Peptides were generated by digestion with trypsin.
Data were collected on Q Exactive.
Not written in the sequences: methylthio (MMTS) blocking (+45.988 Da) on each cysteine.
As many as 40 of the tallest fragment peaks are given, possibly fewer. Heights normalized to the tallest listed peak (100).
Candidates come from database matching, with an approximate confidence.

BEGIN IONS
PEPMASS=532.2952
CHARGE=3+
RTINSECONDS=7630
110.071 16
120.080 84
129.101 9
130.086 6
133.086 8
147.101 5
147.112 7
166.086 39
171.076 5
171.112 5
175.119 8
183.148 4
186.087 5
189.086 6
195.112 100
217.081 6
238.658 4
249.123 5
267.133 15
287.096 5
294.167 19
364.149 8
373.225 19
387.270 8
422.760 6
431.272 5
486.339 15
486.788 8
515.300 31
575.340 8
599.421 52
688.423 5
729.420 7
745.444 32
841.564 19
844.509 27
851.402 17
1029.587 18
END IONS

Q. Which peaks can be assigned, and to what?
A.
- y1 +F, 166.09
- y2 +T, 267.13
- b2 +HR, 294.17
- b5 +PIA, 575.34
- b6 +L, 688.42
- b7 +G, 745.44
- b7++, 373.23
- b8 +V, 844.51
- b8++, 422.76
- b9++ +Q, 486.79
- b10 +G, 1029.59
- b10++, 515.30
- y2-H2O, 249.12
- y3-H2O, 364.15
- internal LG, 171.11
- internal QG, 186.09
- internal DT-CO, 189.09
- internal DT, 217.08
- imm(H), 110.07
- imm(F), 120.08

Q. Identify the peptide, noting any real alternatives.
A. HRPIALGVQGLADTF - 99%

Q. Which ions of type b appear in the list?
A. b2, b5, b6, b7, b8, b9 and b10.

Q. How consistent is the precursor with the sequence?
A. Using the theoretical m/z of 532.2949, one obtains an error of +0.7 ppm.

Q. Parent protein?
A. Ribonucleoside-diphosphate reductase large chain 1 (RNR1, P21524), residues 502 to 516.

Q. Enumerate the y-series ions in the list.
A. y1 and y2.